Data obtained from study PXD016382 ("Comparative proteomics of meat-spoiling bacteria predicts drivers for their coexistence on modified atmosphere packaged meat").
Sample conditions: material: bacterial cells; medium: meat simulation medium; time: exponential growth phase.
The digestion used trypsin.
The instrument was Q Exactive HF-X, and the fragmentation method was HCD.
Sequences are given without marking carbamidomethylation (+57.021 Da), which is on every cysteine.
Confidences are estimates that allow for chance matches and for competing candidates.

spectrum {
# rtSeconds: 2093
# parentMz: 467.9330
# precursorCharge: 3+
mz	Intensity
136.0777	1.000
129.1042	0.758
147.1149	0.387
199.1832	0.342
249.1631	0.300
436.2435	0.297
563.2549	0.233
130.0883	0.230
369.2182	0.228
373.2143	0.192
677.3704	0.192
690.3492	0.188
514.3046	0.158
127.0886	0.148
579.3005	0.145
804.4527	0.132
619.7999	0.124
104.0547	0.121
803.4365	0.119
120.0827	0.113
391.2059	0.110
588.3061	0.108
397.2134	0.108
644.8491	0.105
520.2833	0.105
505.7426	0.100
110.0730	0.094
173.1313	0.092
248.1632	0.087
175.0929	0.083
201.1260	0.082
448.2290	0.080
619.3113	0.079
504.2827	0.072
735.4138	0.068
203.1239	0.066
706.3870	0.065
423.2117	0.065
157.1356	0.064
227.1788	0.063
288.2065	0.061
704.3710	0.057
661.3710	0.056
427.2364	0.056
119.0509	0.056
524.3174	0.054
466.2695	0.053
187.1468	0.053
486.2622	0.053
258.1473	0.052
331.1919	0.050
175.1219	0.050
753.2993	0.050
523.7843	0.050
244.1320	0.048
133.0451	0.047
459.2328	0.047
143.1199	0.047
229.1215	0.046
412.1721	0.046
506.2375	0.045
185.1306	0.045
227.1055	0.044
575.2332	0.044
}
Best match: IIEDKIADAASQK (confident)
Mods: none; Molecular formula: C60H104N16O22; Calculated mass: 1400.7511 Da; Precursor error: +18.6 ppm; Matched intensity: 34%; Bonds covered: 9 of 12; From protein: ATP-dependent Clp protease ATP-binding subunit (RAK27_07460, A0AAW9K242)
Peaks accounted for:
147.11,y1 +K
504.28,y5
619.31,y6 +D
690.35,y7 +A
803.44,y8 +I
466.27,y9++ +K
523.78,y10++ +D
588.31,y11++ +E
644.85,y12++ +I
227.18,b2 +II
129.10,y1-H2O
130.09,y1-NH3
258.15,y2-NH3
244.13,y5-NH3++
579.30,y11-H2O++
199.18,a2
486.26,IEDK internal